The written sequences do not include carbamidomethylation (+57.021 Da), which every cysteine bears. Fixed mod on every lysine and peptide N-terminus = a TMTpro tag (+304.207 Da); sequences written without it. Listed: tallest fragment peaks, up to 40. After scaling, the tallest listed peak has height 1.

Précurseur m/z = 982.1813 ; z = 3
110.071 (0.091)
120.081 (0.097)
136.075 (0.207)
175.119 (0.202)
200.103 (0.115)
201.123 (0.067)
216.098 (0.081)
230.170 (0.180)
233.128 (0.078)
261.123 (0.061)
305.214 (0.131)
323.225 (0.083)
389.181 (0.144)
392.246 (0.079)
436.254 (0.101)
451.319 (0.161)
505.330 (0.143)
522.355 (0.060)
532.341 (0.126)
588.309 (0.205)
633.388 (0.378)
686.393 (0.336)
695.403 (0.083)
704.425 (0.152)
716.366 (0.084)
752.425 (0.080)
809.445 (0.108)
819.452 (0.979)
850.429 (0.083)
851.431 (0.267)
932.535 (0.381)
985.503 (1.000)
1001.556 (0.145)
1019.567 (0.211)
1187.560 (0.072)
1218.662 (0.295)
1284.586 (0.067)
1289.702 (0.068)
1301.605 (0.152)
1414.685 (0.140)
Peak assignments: {"175.119": "y1", "200.103": "internal-QA", "201.123": "internal-IS", "216.098": "internal-SQ", "305.214": "intact tag", "392.246": "b1", "505.330": "b2", "633.388": "b3", "686.393": "y6", "704.425": "b4", "819.452": "b5", "932.535": "b6", "985.503": "y9", "1001.556": "b7-H2O", "1019.567": "b7", "1187.560": "y11", "1218.662": "b9", "1284.586": "y12-NH3", "1289.702": "b10", "1301.605": "y12", "1414.685": "y13"}
Ranked matches:
* SLQADISQAAQIINSDPSDAQQALR | 99%
Modified residues: only the fixed ones
Chemical formula: C117[13C]7H207N35[15N]2O45
Theoretical neutral mass: 2943.5222 Da
Precursor mass error: -0.1 ppm
Bond coverage: 15 of 24
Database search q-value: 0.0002
Observed mass: 2943.522 Da
Order not fixed by the main ion series: Q8-A9, Q11-I12, S15-D16, P17-D19, A20-L24

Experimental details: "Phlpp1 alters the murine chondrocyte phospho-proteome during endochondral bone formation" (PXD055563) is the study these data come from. The specimen is from Mus musculus. Sample conditions: material: chondrocytes; extract: total protein (unenriched); fraction: 01. Digestion: trypsin. For these measurements the instrument was Orbitrap Fusion Lumos.